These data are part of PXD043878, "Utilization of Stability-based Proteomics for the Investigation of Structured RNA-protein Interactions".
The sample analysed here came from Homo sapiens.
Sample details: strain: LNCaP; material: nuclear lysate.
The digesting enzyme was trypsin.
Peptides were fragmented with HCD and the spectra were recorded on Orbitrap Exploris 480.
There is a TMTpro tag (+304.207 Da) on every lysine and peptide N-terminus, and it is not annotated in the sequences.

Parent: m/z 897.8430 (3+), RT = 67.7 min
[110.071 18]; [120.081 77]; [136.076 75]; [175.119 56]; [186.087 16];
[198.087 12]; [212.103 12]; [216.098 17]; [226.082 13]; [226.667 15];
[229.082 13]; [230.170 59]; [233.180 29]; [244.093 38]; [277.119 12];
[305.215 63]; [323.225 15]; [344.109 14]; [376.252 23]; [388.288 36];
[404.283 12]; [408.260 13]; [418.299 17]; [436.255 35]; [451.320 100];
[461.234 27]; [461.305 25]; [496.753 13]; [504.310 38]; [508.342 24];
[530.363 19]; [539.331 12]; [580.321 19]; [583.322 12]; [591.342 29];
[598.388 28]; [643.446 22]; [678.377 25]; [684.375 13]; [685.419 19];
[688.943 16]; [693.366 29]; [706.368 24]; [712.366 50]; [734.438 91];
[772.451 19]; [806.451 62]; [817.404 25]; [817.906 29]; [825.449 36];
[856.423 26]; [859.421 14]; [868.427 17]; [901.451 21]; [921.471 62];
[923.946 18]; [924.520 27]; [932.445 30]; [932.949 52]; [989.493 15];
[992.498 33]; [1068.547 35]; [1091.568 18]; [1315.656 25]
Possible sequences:
#1 MFEIVFEDPKIPGEK	0.99
Mods: only the fixed ones
Calculated mass: 2690.5175 Da
Share of listed intensity explained: 31%
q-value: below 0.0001
Protein: Bifunctional glutamate/proline--tRNA ligase (EPRS1, P07814)
Species: Homo sapiens
Observed mass: 2690.507 Da
Residues the ladder does not order: F6-D8, P9-I11, P12-E14
Peak assignments:
y_1: 451.320
y_4: 734.438
y_7++: 688.943
b_1: 436.255
b_2: 583.322
b_3: 712.366
b_4: 825.449
b_5: 924.520
b_8: 1315.656
a_1: 408.260
a_3: 684.375
internal-PKI: 643.446
imm(F): 120.081
tag ion: 305.215